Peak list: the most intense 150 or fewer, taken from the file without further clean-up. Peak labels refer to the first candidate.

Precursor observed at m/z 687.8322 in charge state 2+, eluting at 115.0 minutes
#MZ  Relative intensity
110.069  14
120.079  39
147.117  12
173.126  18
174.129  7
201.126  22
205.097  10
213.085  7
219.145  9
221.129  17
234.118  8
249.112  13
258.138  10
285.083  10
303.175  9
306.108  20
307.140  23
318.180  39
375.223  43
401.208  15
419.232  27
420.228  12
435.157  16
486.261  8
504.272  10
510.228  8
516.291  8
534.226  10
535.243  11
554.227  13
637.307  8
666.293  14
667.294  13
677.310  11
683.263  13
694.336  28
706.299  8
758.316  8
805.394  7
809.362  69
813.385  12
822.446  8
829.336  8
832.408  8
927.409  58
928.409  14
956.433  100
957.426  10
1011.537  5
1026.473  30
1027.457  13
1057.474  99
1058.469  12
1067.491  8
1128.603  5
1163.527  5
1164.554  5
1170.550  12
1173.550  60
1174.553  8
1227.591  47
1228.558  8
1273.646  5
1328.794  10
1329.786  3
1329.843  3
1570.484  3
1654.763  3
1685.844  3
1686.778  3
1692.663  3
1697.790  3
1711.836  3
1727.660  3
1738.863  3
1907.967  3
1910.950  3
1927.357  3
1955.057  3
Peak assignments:
  375.223 y3
  504.272 y4
  694.336 y5
  809.362 y6
  956.433 y7
  1057.474 y8
  1170.550 y9
  1227.591 y10
  205.097 b2
  318.180 b3
  419.232 b4
  1228.558 b10
  486.261 y4-H2O
  677.310 y5-NH3
  306.108 int DW[Trp->Kynurenin]
  554.227 int TFDW[Trp->Kynurenin]
  120.079 F immonium
  1058.469 y8 isotope
First choice: FGLTFDW[Trp->Kynurenin]EVEK
Confidence: 90%
Other contenders: none
Modified residues: oxidation to kynurenine on W7; Precursor mass error: -0.4 ppm; Bond coverage: 9 of 10; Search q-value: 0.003; Observed mass: 1373.650 Da

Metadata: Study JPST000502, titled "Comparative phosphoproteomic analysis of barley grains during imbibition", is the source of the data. The study asks how after-ripening, which reduces grain dormancy, changes phosphosignaling in barley embryos during water imbibition. Freshly harvested and after-ripened half-grains were imbibed for 0, 1, 3 and 10 h, and the phosphoproteomes of the dissected embryos were compared. Conditions of this sample: organism: Hordeum vulgare; strain: Golden Promise; material: embryo; extract: phosphopeptide enrichment (HAMMOC, titania). The digesting enzyme was trypsin. The instrument was TripleTOF 5600.